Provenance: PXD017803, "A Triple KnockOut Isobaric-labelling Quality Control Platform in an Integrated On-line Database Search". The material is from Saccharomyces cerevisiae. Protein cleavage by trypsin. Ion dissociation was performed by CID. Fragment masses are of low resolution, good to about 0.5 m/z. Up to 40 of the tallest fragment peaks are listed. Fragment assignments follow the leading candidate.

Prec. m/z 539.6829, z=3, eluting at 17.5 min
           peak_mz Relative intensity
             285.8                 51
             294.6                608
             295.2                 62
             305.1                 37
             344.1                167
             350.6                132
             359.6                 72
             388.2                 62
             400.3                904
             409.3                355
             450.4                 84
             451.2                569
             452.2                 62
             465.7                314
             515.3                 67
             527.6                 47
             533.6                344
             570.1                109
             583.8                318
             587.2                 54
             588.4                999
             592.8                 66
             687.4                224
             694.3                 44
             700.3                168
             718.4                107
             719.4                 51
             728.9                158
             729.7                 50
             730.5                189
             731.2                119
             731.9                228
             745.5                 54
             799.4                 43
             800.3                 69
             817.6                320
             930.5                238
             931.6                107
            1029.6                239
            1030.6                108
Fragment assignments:
- y1, 451.2
- y2, 588.4
- y2++, 294.6
- y3, 687.4
- y3++, 344.1
- y5++, 450.4
- b5, 718.4
- b5++, 359.6
- b6++, 409.3
- b7, 930.5
- b7++, 465.7
- b8, 1029.6
- b8++, 515.3
- b9++, 583.8
- b5-H2O, 700.3
- b5-H2O++, 350.6
- b6-H2O, 799.4
- b6-H2O++, 400.3
- parent-H2O+++, 533.6
- y1 isotope, 452.2
- b5 isotope, 719.4
- b7 isotope, 931.6
- b8 isotope, 1030.6
Leading candidate: [iTRAQ8plex]-ALAGTVLVHK[iTRAQ8plex]
Chance of being right: 99%
Formula: C60[13C]14H129N19[15N]2O18 | Theoretical neutral mass: 1616.0235 Da | Precursor mass error: +2.1 ppm | Bonds covered: 5 of 9 | Protein match: Dihydroxyacetone kinase 1 (DAK1, P54838) | Location: 149-158 | Organism: Saccharomyces cerevisiae | Order not shown by the fragments: A1-T5